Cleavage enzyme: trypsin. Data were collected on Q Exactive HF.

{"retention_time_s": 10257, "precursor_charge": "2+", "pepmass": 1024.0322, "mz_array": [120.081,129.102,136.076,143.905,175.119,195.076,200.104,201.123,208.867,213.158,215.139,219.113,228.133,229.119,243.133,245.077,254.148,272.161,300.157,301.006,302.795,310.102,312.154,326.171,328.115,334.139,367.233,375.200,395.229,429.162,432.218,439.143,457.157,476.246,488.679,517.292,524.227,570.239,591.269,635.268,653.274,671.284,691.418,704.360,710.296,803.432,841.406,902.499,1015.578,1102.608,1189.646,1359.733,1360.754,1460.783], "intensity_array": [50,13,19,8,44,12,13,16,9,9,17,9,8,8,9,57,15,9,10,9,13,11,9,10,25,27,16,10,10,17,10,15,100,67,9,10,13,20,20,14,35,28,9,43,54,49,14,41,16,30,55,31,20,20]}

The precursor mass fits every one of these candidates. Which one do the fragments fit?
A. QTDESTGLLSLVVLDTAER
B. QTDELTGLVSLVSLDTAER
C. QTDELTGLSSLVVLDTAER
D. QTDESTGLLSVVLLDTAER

Option C: QTDELTGLSSLVVLDTAER.

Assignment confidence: 99%
What each peak is:
| m/z | ion |
|---|---|
| 175.119 | y1 |
| 201.123 | LS internal |
| 213.158 | LV internal |
| 215.139 | LT internal |
| 229.119 | LD internal |
| 243.133 | EL internal |
| 245.077 | DE internal |
| 254.148 | LTG-18 internal |
| 272.161 | LTG internal |
| 328.115 | b3-17 |
| 375.200 | y3 |
| 457.157 | b4-17 |
| 476.246 | y4 |
| 570.239 | b5-17 |
| 591.269 | y5 |
| 671.284 | b6-17 |
| 704.360 | y6 |
| 803.432 | y7 |
| 841.406 | b8-17 |
| 902.499 | y8 |
| 1015.578 | y9 |
| 1102.608 | y10 |
| 1189.646 | y11 |
| 1359.733 | y13 |
| 1460.783 | y14 |